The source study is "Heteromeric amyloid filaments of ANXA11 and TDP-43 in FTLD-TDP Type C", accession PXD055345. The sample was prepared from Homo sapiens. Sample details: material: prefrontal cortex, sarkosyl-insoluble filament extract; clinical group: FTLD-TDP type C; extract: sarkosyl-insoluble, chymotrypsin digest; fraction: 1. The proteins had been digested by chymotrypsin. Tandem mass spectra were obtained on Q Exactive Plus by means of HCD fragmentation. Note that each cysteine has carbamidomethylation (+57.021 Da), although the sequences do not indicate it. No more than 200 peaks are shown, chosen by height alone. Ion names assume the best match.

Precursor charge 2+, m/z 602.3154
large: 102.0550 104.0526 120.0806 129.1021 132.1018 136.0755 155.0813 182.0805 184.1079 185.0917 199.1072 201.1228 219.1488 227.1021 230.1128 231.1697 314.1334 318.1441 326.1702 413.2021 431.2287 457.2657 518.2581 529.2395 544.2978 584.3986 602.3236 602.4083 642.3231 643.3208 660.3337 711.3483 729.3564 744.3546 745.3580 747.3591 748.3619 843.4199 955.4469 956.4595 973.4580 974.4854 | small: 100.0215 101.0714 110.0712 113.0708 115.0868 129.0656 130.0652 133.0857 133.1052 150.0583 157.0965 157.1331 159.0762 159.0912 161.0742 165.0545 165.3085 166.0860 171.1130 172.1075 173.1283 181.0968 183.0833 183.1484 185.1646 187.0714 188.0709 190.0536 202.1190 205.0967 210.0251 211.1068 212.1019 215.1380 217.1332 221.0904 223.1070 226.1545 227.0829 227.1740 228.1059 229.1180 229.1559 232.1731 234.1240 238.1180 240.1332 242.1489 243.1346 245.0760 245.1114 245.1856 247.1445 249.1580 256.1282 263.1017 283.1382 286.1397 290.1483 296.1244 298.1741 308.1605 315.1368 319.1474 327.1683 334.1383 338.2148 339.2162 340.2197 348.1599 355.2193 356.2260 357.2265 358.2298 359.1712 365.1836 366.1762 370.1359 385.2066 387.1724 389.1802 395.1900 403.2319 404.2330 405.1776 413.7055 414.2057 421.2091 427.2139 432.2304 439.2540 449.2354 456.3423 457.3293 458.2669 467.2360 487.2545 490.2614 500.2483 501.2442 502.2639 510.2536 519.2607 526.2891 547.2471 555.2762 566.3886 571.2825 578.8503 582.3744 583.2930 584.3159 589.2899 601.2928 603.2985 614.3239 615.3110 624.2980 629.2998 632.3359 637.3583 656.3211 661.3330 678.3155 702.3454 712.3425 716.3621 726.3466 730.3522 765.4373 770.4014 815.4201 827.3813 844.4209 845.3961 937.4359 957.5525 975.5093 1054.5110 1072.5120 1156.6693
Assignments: 132.1018 = y1, 231.1697 = y2, 457.2657 = y4, 544.2978 = y5, 129.0656 = b2, 230.1128 = b3, 327.1683 = b4, 547.2471 = b6, 660.3337 = b7, 747.3591 = b8, 973.4580 = b10, 439.2540 = y4-H2O, 526.2891 = y5-H2O, 212.1019 = b3-H2O, 366.1762 = b5-H2O, 529.2395 = b6-H2O, 642.3231 = b7-H2O, 729.3564 = b8-H2O, 955.4469 = b10-H2O, 1054.5110 = b11-H2O, 101.0714 = a2, 202.1190 = a3, 632.3359 = a7, 238.1180 = int GTP-H2O, 256.1282 = int GTP, 296.1244 = int SPE-H2O, 298.1741 = int LSP, 308.1605 = int PEV-H2O, 314.1334 = int SPE, 318.1441 = int PGY, 326.1702 = int PEV, 413.2021 = int SPEV, 421.2091 = int GYLS, 431.2287 = int PGYL, 518.2581 = int PGYLS, 615.3110 = int PGYLSP, 102.0550 = immonium E, 136.0755 = immonium Y, 133.1052 = y1 isotope, 232.1731 = y2 isotope, 315.1368 = int SPE isotope, 319.1474 = int PGY isotope, 414.2057 = int SPEV isotope, 432.2304 = int PGYL isotope, 458.2669 = y4 isotope, 519.2607 = int PGYLS isotope, 643.3208 = b7-H2O isotope, 661.3330 = b7 isotope, 748.3619 = b8 isotope
Peptide candidates:
1. AGTPGYLSPEVL (0.99)
PTMs: none
Calculated mass: 1202.6183 Da
Precursor mass error: -1.7 ppm
Share of listed intensity explained: 44%
Bond coverage: 8 of 11
Order taken from the database: A1-G2, G5-Y6, P9-E10